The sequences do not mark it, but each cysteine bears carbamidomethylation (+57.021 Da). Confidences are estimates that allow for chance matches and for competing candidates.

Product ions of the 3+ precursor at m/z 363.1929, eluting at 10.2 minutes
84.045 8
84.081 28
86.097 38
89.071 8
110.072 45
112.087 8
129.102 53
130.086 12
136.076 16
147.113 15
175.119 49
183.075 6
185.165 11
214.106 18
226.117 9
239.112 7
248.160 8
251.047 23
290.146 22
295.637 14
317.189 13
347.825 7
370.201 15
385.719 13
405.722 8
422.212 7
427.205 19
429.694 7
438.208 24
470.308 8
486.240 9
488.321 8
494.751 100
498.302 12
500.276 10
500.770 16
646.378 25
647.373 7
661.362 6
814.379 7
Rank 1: VLREYHDR
Chance of being right: 99%
Mods: none; Elemental formula: C47H74N16O14; Monoisotopic mass: 1086.5570 Da; Explained intensity: 58%; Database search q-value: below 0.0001
Annotation: 84.045 [imm. E-H2O], 86.097 [imm. L/I], 110.072 [imm. H], 112.087 [imm. R-NH3], 136.076 [imm. Y], 175.119 [y1], 185.165 [a2], 214.106 [y3(2+)], 290.146 [y2], 295.637 [y4(2+)], 427.205 [y3], 429.694 [y6-NH3(2+)], 438.208 [y6(2+)], 470.308 [a4], 486.240 [y7-NH3(2+)], 494.751 [y7(2+)], 498.302 [b4], 661.362 [b5]

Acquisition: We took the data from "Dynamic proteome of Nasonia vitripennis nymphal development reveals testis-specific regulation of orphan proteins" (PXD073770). The origin of the sample is Nasonia vitripennis. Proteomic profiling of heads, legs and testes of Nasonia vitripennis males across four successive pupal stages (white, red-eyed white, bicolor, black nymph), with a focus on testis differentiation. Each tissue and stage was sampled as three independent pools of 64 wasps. Digestion enzyme: trypsin. Instrument | Q Exactive HF.